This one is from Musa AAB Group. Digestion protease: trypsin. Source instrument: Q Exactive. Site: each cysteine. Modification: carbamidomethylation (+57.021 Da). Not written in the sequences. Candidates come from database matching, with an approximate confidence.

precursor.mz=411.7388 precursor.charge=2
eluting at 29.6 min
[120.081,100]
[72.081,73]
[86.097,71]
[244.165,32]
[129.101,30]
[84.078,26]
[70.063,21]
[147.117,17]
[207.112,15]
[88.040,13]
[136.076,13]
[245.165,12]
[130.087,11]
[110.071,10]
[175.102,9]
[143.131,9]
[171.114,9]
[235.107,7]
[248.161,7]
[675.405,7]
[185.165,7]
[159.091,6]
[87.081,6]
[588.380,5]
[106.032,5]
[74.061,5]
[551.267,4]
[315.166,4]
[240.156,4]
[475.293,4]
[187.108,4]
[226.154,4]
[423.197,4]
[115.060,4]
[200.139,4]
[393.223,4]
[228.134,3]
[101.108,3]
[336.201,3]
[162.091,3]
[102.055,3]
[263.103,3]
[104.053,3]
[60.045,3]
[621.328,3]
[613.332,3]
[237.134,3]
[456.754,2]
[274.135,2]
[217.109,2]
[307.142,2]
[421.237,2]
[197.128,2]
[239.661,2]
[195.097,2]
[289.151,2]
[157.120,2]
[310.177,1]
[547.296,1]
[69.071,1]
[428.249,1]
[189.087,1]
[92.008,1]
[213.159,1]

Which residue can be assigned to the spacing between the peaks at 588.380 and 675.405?
A difference of 87.025 is observed; it matches serine (S), residue mass 87.032.

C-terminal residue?
Lysine (K)

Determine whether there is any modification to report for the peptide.
Negative.

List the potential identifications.
FSINITK
Confidence in the match: 0.98

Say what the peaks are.
- 248.161: y2
- 475.293: y4
- 588.380: y5
- 675.405: y6
- 235.107: b2
- 129.101: y1-H2O
- 130.087: y1-NH3
- 207.112: a2
- 315.166: int SIN
- 428.249: int SINI
- 60.045: Imm-S
- 74.061: Imm-T
- 86.097: Imm-L/I
- 101.108: Imm-K
- 120.081: Imm-F

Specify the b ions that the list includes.
b2.